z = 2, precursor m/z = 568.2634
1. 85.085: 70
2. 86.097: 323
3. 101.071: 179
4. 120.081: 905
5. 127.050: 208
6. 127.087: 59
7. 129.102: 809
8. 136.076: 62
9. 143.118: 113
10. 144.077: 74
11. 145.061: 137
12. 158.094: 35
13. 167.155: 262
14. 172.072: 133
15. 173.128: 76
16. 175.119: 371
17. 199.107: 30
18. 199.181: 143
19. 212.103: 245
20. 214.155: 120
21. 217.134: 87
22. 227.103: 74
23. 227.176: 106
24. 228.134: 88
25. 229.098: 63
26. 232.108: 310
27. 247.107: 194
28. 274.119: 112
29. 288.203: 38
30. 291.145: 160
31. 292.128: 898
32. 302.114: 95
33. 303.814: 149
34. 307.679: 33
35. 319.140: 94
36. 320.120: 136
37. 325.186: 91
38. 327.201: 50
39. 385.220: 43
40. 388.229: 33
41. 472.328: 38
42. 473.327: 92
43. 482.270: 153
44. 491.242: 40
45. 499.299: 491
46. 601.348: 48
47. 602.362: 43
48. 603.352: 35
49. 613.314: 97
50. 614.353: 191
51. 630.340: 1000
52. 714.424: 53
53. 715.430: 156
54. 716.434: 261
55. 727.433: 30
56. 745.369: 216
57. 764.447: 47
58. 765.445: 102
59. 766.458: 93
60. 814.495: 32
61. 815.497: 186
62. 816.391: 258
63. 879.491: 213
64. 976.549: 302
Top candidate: (cam)-DFADMPNLR
Match probability: 0.65
Neutral mass: 1134.512 Da
Fragment assignments: 86.097 immonium L/I, 120.081 immonium F, 145.061 a1, 158.094 y1-NH3, 175.119 y1, 212.103 internal PN, 228.134 internal NL, 288.203 y2, 292.128 a2, 302.114 b2-H2O, 320.120 b2, 325.186 internal PNL, 385.220 y3-NH3, 482.270 y4-NH3, 499.299 y4, 613.314 y5-NH3, 630.340 y5, 745.369 y6

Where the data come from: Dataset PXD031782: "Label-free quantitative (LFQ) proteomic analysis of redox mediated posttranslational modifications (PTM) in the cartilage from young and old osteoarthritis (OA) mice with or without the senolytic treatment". The sample comes from Mus musculus. Experimental condition: strain: C57BL/6; material: knee joint cartilage; health: osteoarthritis (anterior cruciate ligament transection). Digestion: trypsin. Instrument of acquisition: Q Exactive HF.